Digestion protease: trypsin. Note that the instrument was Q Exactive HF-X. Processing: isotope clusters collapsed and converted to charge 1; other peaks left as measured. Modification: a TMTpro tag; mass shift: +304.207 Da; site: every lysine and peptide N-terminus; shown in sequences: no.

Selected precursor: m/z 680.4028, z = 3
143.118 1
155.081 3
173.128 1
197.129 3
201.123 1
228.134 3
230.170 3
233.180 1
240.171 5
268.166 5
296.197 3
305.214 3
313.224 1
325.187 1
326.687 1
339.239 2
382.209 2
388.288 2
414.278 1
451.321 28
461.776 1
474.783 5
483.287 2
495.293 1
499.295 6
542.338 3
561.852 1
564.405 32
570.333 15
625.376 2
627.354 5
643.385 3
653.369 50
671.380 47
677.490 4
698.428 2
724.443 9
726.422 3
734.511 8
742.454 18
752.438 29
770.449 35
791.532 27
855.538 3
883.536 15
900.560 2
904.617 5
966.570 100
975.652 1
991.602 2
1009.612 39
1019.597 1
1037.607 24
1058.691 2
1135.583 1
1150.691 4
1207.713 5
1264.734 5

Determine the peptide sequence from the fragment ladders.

The precursor at m/z 680.4028 with charge 3+ has a neutral mass of 2038.187 Da.

Start at 19.018 (water plus a proton) and follow the y series from the C-terminus:
y1 451.321: +432.303 = K(+304.21)
y2 564.405: +113.084 = L/I
y3 677.490: +113.085 = L/I
y4 734.511: +57.021 = G
y5 791.532: +57.021 = G
y6 904.617: +113.085 = L/I
y7 975.652: +71.035 = A
Taking the last y ion from MH+ leaves 1063.54 = residues left unassigned

Beginning at a proton (1.007), read the b ions from the N-terminus:
b2 499.295: +498.288 = perhaps G + H, after taking off the terminal +304.21 (order unknown)
b3 570.333: +71.038 = A
b4 671.380: +101.047 = T
b5 770.449: +99.069 = V
b6 883.536: +113.087 = L/I
b(n) 1135.583: +252.047 = residues left unassigned

Joining the ladders at b 883.536 and y 975.652: 181.01 = T(+79.97)

Together the steps give <498.288>ATVLT[Phospho]ALGGLLK, with each open stretch written as its mass. Mass does not tell L from I, so L stands for either.

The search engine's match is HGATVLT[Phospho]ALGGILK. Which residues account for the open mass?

The gap of 498.288 is [TMTpro]-HG, calculated 498.288.
The whole peptide comes to 2038.184 Da, against 2038.187 measured.

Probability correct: 99%
Fragment assignments: 451.321 -> y1 +K, 564.405 -> y2 +L, 677.490 -> y3 +I, 734.511 -> y4 +G, 791.532 -> y5 +G, 904.617 -> y6 +L, 975.652 -> y7 +A, 499.295 -> b2 +HG, 570.333 -> b3 +A, 671.380 -> b4 +T, 770.449 -> b5 +V, 883.536 -> b6 +L, 1135.583 -> b8 +T[Phospho]A, 1058.691 -> y8-H3PO4, 653.369 -> b4-H2O, 752.438 -> b5-H2O, 966.570 -> b7-H3PO4, 1037.607 -> b8-H3PO4, 1150.691 -> b9-H3PO4, 1207.713 -> b10-H3PO4, 1264.734 -> b11-H3PO4, 414.278 -> a1, 542.338 -> a3, 643.385 -> a4, 742.454 -> a5, 855.538 -> a6, 173.128 -> internal-TV-CO, 201.123 -> internal-TV, 228.134 -> internal-LGG, 305.214 -> cleaved tag